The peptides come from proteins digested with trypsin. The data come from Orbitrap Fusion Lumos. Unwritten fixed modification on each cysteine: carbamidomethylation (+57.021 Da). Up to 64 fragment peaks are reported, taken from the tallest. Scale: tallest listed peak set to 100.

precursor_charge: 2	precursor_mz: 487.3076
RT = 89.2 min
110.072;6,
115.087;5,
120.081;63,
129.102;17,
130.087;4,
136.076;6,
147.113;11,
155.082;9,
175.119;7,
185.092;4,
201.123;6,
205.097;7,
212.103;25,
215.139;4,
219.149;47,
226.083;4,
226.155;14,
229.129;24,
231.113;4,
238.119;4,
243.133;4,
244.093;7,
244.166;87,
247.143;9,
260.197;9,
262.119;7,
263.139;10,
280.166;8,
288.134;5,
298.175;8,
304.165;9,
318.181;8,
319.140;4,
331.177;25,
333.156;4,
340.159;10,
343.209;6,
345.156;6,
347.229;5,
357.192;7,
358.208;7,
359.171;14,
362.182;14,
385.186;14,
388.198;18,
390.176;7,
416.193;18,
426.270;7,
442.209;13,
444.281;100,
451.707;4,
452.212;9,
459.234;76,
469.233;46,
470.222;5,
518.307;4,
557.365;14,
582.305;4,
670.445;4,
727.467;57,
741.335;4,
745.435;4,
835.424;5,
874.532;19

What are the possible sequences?
VFGLIPSLK
P(correct): 0.99

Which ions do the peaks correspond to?
120.08 = imm. F | 129.10 = y_1-H2O | 130.09 = y_1-NH3 | 147.11 = y_1 | 219.15 = a_2 | 247.14 = b_2 | 260.20 = y_2 | 280.17 = internal IPS-H2O | 298.18 = internal IPS | 304.17 = b_3 | 318.18 = internal FGL | 347.23 = y_3 | 426.27 = y_4-H2O | 444.28 = y_4 | 557.37 = y_5 | 670.45 = y_6 | 727.47 = y_7 | 874.53 = y_8

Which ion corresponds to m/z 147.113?
The signal at m/z 147.113 is annotated y_1: the last residue (K), charge 1+.

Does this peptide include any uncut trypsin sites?
None were missed.

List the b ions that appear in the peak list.
b2 and b3.